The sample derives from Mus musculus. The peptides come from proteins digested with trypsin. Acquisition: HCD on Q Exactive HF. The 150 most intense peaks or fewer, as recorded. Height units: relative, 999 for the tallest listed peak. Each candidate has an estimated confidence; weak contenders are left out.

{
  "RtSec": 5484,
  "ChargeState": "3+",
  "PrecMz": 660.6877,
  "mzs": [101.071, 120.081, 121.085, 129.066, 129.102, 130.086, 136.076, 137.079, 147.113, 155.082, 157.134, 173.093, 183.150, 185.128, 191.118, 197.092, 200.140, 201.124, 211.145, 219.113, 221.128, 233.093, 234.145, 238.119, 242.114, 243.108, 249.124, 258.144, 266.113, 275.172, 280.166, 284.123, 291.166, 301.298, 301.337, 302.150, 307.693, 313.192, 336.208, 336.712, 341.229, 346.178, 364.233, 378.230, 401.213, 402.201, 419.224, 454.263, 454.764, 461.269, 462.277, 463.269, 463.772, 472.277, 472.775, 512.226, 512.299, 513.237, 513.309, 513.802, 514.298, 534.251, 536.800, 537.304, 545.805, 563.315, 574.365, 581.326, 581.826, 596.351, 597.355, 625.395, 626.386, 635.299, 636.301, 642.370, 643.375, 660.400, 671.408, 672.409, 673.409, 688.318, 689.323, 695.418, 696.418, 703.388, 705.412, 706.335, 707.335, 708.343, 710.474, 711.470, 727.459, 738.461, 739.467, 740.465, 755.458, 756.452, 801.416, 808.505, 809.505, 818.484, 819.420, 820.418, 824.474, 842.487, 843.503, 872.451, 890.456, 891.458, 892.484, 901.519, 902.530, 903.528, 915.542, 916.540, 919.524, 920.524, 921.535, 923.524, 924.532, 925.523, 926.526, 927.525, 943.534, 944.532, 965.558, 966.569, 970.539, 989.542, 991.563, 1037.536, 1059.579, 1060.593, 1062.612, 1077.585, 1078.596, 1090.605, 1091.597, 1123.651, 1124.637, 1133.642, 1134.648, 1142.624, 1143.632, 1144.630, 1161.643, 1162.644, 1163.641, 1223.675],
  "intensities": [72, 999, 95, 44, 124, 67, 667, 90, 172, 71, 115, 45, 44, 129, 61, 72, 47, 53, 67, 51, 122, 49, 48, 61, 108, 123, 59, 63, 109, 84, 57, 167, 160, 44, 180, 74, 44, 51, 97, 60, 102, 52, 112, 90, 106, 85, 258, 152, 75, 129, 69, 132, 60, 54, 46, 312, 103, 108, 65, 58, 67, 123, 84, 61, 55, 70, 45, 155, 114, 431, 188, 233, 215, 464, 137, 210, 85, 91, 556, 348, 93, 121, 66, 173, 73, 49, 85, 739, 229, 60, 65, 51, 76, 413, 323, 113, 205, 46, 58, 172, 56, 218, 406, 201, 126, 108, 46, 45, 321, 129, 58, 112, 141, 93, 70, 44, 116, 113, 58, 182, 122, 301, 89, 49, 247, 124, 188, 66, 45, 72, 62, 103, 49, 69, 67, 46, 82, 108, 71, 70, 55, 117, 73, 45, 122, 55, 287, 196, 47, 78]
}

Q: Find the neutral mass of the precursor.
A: A neutral mass of 1979.041 Da follows from (m/z − 1.00728) × 3.

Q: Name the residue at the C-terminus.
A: K, that is, lysine.

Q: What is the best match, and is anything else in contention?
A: ALRPGFLSTFALATDQGSK
Confidence in the match: high
Could also be: none

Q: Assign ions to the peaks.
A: Q immonium 101.071, F immonium 120.081, F immonium M+1 121.085, y(1)-H2O+ 129.102, y(1)-NH3+ 130.086, y(1)+ 147.113, int(PG) 155.082, a(2)+ 157.134, int(AT) 173.093, b(2)+ 185.128, int(FA-CO) 191.118, int(LS) 201.124, int(FA) 219.113, int(TF-CO) 221.128, y(2)+ 234.145, int(TF) 249.124, y(3)+ 291.166, int(PGF) 302.150, b(3)+ 341.229, b(7)++ 378.230, y(4)-H2O+ 401.213, y(4)-NH3+ 402.201, y(4)+ 419.224, b(9)-H2O++ 463.269, b(9)-H2O++ M+1 463.772, y(5)+ 534.251, b(10)-H2O++ 536.800, b(10)-H2O++ M+1 537.304, b(10)++ 545.805, b(11)++ 581.326, b(11)++ M+1 581.826, y(6)+ 635.299, y(6)+ M+1 636.301, b(6)+ 642.370, b(6)+ M+1 643.375, y(7)+ 706.335, y(7)+ M+1 707.335, y(7)+ M+2 708.343, a(7)+ 727.459, b(7)+ 755.458, y(8)-H2O+ 801.416, y(8)+ 819.420, y(8)+ M+1 820.418, b(8)-H2O+ 824.474, b(8)+ 842.487, y(9)-H2O+ 872.451, y(9)+ 890.456, y(9)+ M+1 891.458, a(9)+ 915.542, a(9)+ M+1 916.540, b(9)-H2O+ 925.523, b(9)-H2O+ M+1 926.526, b(9)-H2O+ M+2 927.525, b(9)+ 943.534, b(9)+ M+1 944.532, y(10)+ 1037.536, a(10)+ 1062.612, b(10)+ 1090.605, a(11)+ 1133.642, a(11)+ M+1 1134.648, b(11)-H2O+ 1143.632, b(11)-H2O+ M+1 1144.630, b(11)+ 1161.643, b(11)+ M+1 1162.644, b(11)+ M+2 1163.641

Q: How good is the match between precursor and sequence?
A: The calculated m/z equals 660.6898; accordingly, the error equals -3.2 ppm.

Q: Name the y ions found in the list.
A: y1, y2, y3, y4, y5, y6, y7, y8, y9 and y10.

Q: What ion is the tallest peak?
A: At m/z 120.081 the ion is F immonium, which denotes the immonium ion of phenylalanine.